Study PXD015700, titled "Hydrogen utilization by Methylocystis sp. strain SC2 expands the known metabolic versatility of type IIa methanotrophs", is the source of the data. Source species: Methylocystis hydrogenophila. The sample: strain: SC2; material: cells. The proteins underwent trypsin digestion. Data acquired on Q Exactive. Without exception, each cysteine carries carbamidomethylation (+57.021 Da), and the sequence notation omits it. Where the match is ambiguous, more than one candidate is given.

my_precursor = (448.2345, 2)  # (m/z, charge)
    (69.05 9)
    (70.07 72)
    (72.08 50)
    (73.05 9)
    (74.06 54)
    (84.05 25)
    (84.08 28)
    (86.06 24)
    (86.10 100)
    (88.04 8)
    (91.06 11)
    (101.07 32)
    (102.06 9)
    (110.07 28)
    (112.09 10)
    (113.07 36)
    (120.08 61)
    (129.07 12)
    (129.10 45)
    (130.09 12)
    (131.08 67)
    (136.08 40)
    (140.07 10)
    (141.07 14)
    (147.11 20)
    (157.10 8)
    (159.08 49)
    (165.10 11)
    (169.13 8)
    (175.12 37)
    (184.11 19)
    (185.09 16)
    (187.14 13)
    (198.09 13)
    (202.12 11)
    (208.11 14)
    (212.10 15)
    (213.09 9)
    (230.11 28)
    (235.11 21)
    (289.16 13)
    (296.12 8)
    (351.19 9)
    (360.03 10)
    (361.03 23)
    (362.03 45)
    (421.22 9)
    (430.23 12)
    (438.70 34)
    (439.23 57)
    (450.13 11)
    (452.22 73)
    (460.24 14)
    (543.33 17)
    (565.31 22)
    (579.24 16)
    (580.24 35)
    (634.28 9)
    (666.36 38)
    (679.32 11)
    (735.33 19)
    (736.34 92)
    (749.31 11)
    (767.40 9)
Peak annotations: [(175.12, "y1+"), (289.16, "y2+"), (452.22, "y3+"), (565.31, "y4+"), (666.36, "y5+"), (767.40, "y6+"), (230.11, "b2+"), (212.10, "b2-H2O+"), (213.09, "b2-NH3+"), (101.07, "a1+"), (202.12, "a2+"), (439.23, "prec-H2O++"), (74.06, "imm T"), (84.05, "imm Q-NH3"), (86.10, "imm L/I"), (112.09, "imm R-NH3"), (136.08, "imm Y")]
Assignment: QTTIYNR, 60% or QTTLYNR, 35%
The sequence fits with Ile and with Leu.
Neutral mass: 894.454 Da